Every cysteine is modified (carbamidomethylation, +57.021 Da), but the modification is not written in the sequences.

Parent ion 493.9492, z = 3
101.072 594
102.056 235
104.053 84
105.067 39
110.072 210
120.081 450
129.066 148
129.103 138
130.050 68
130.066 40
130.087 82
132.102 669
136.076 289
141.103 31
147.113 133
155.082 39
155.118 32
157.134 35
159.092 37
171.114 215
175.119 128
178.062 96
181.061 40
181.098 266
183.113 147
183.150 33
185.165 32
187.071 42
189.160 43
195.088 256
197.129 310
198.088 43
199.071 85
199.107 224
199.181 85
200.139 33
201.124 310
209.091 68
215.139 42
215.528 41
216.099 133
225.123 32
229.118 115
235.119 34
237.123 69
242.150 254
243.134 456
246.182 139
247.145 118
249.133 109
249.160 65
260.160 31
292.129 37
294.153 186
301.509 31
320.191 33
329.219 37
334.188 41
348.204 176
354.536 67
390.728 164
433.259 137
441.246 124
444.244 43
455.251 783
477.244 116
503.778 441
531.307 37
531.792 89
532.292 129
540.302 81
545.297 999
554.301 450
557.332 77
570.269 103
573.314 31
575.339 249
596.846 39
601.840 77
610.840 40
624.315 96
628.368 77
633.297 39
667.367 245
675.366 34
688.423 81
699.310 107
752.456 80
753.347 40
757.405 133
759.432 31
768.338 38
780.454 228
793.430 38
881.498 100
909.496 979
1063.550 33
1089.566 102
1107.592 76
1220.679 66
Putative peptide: YLRPHLEPTLQL
Reliability: confident, 99%
PTMs: none
Molecular formula: C69H110N18O18
Monoisotopic mass: 1478.8245 Da
Precursor error: +0.8 ppm
Backbone bonds with an ion: 8 of 11
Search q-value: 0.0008
From protein: Importin-5 (IPO5, A0A8V0XP15)
Peptide ends: one end was not made by the enzyme
Fragment assignments: 101.07 is imm. Q, 102.06 is imm. E, 110.07 is imm. H, 132.10 is y1, 136.08 is imm. Y, 171.11 is internal PT-CO, 181.10 is internal PT-H2O, 197.13 is internal TL-H2O, 199.11 is internal PT, 215.14 is internal TL, 235.12 is internal PH, 242.15 is y2-H2O, 243.13 is y2-NH3, 249.16 is a2, 260.16 is y2, 334.19 is b5²⁺, 348.20 is internal PHL, 390.73 is b6²⁺, 433.26 is b3, 455.25 is b7²⁺, 477.24 is internal PHLE, 503.78 is b8²⁺, 545.30 is b9-H2O²⁺, 554.30 is b9²⁺, 601.84 is b10-H2O²⁺, 610.84 is b10²⁺, 667.37 is b5, 752.46 is a6, 780.45 is b6, 881.50 is a7, 909.50 is b7, 1107.59 is b9, 1220.68 is b10

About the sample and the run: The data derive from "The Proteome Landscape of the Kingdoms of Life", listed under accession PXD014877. The sample: organism: Gallus gallus; fraction: high-pH fraction 7. The digestion used trypsin. Peptides were fragmented with HCD and the spectra were recorded on Q Exactive.